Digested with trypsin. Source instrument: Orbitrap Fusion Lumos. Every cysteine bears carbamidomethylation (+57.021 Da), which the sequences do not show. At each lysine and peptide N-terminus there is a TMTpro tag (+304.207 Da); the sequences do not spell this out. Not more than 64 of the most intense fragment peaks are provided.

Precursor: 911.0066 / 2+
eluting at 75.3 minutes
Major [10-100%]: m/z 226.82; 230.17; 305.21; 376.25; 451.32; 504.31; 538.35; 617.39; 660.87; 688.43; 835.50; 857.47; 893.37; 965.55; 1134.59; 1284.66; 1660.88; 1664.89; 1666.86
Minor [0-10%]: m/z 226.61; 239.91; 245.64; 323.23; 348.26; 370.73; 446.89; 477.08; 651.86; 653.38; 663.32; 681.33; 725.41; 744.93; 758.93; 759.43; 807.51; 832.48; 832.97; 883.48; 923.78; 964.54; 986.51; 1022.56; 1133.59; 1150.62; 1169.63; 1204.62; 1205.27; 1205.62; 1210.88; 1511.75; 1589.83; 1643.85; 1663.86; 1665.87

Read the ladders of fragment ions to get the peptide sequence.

The precursor at m/z 911.0066, charge 2+, has a neutral mass of 1819.999 Da.

y ladder, read from the C-terminal end, beginning with water plus a proton (19.018):
y1 451.32: +432.30 = K(+304.21)
y2 538.35: +87.03 = S
y3 653.38: +115.03 = D
y5 857.47: +204.09 = a gap that could be F + G
y6 986.51: +129.04 = E
y7 1133.59: +147.08 = F
y8 1204.62: +71.03 = A
Step from the final y ion to the whole peptide (MH+): 616.39 = residues not identified by this step

The b series goes from the N-terminus, and its starting value is a proton (1.007):
b1 376.25: +375.24 = A with the terminal +304.21
b2 504.31: +128.06 = Q
b3 617.39: +113.08 = L/I
b4 688.43: +71.04 = A
b5 835.50: +147.07 = F
b6 964.54: +129.04 = E

Combined: AQLAFE[204.09]DSK. These steps give only the mass of each gap. Mass does not tell L from I, so L stands for either.

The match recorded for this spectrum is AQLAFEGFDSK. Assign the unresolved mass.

204.09: GF, 204.090 by calculation
Calculated mass 1819.997 Da; observed 1819.999 Da.

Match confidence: confident
Peak annotations: 305.21 (intact tag); 348.26 (a1); 376.25 (b1); 451.32 (y1); 504.31 (b2); 538.35 (y2); 617.39 (b3); 653.38 (y3); 688.43 (b4); 807.51 (a5); 835.50 (b5); 857.47 (y5); 964.54 (b6); 986.51 (y6); 1133.59 (y7); 1150.62 (b8-H2O); 1204.62 (y8); 1205.62 (y8 M+1)